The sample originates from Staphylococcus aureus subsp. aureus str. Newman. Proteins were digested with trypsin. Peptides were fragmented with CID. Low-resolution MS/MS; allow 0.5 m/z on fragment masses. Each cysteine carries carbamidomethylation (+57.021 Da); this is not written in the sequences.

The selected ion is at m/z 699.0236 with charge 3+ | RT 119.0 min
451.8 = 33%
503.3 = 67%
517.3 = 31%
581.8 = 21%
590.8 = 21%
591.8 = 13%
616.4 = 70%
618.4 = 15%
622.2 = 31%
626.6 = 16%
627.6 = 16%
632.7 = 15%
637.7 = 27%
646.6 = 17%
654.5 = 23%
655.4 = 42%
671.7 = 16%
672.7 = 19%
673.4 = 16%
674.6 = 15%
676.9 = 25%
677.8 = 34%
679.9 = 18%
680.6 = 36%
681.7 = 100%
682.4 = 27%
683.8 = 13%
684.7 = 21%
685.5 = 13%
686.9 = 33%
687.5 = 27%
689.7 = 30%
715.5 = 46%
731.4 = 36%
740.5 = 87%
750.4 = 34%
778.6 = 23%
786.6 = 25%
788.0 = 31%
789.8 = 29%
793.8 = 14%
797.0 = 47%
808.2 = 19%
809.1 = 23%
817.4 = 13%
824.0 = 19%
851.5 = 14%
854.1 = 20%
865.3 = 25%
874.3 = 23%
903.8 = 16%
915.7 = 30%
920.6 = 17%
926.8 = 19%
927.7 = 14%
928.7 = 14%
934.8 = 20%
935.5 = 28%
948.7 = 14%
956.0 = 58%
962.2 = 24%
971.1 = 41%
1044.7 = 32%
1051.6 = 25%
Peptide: HEQNIQTSIEEAVLNYAK[Label:13C(6)15N(2)], 99%
Precursor mass error: +0.8 ppm | Explained intensity: 38% | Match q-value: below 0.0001 | Taxon: Staphylococcus aureus | Order not fixed by the main ion series: H1-Q6, S8-I9
Matched peaks:
503.3 → y4
616.4 → y5
715.5 → y6
786.6 → y7
915.7 → y8
1044.7 → y9
673.4 → y12++
750.4 → b6
851.5 → b7
1051.6 → b9
590.8 → b10++
655.4 → b11++
740.5 → b13++
797.0 → b14++
854.1 → b15++
935.5 → b16++
971.1 → b17++
962.2 → b17-H2O++